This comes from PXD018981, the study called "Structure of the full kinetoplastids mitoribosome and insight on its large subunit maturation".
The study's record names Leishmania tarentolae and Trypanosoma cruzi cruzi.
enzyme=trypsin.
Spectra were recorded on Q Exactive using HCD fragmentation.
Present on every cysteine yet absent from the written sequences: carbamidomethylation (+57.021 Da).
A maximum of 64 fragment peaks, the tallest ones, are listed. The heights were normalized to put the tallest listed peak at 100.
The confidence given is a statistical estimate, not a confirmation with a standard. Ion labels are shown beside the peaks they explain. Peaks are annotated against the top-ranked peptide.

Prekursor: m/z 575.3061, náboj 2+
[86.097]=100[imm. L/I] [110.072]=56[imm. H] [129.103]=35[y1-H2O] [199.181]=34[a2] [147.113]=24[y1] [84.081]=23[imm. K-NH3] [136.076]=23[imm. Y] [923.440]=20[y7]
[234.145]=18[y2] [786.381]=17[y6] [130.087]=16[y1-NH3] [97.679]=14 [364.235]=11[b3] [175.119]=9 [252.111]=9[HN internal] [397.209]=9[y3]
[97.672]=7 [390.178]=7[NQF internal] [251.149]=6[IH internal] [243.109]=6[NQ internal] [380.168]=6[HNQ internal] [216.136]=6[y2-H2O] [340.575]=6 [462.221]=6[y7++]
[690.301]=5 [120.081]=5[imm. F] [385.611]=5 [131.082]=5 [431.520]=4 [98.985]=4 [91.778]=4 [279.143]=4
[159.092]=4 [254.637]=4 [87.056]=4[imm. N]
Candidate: IIHNQFYSK
How sure: confident
Monoisotopic mass: 1148.5978 Da
Mass error: -0.2 ppm
Share of listed intensity explained: 86%
Backbone bonds with an ion: 5 of 8
Order taken from the database: N4-F6